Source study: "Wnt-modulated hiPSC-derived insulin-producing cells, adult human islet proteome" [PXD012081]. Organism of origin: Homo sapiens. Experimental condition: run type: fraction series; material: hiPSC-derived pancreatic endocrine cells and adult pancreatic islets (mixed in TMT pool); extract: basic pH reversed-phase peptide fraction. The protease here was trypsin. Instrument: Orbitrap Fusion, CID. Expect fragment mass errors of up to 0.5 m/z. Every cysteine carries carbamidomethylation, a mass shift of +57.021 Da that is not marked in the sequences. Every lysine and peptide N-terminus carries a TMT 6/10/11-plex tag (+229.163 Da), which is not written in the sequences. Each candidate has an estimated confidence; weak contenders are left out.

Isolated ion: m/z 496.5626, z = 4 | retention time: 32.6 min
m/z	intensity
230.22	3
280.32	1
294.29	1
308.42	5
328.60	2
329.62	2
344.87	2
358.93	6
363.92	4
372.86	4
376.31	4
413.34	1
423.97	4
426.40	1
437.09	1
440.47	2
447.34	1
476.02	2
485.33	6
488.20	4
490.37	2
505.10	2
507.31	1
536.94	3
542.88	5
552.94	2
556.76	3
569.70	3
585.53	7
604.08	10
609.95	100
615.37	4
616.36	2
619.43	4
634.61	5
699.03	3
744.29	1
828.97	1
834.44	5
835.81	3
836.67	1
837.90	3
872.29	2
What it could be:
  KEYEELKK (0.90)
Formula: C80[13C]16H159N15[15N]4O24; Theoretical neutral mass: 1982.2224 Da; Error: -0.5 ppm; Explained intensity: 6%; Cleavages seen: 4 of 7; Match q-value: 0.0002; Residues whose order the peaks leave open: E4-K7
What each peak is: y1 376.31, y5++ 552.94, y6++ 634.61, y7++ 699.03